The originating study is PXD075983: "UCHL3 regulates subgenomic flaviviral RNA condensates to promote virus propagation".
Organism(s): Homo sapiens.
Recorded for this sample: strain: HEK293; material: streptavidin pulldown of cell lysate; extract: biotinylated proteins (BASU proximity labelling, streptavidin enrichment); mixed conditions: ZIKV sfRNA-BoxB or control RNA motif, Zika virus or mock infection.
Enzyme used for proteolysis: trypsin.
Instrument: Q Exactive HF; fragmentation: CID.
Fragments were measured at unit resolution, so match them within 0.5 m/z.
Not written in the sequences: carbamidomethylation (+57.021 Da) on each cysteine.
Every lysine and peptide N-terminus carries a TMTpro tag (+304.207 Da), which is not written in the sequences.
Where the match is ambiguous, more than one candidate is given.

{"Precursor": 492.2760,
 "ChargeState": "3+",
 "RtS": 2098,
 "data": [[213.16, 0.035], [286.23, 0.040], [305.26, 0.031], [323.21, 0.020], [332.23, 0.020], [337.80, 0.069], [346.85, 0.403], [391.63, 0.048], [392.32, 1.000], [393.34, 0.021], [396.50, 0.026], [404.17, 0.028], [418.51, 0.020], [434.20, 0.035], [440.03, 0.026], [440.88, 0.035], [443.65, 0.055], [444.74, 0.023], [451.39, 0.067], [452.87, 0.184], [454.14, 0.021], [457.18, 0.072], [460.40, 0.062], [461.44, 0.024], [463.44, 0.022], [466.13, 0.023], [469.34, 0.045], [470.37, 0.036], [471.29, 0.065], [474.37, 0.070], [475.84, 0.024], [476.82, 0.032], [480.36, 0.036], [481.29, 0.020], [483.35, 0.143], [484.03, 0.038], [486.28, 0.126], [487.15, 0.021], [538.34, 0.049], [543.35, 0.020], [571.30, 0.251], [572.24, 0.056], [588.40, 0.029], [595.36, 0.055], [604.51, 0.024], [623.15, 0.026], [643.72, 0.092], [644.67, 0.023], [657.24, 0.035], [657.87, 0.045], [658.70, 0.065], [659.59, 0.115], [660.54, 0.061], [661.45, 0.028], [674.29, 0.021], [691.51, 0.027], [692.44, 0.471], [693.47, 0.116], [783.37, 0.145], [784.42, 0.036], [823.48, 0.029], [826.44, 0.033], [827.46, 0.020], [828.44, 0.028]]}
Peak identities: 451.39 y1 +K, 538.34 y2 +S, 595.36 y3 +G, 692.44 y4 +P, 346.85 y4++, 452.87 y6++ +PD, 434.20 b1 +E, 571.30 b2 +H, 783.37 b4 +PD, 392.32 b4++, 543.35 a2, 486.28 p-H2O+++, 572.24 b2 isotope, 693.47 y4 isotope, 784.42 b4 isotope
Potential peptides:
1. EHPDPGSK | 0.99
Elemental formula: C52[13C]14H105N13[15N]4O20
Explained intensity: 61%
Protein match: Set1/Ash2 histone methyltransferase complex subunit ASH2 (ASH2L, Q9UBL3)
Residues: 238-245
Order not fixed by the main ion series: P3-D4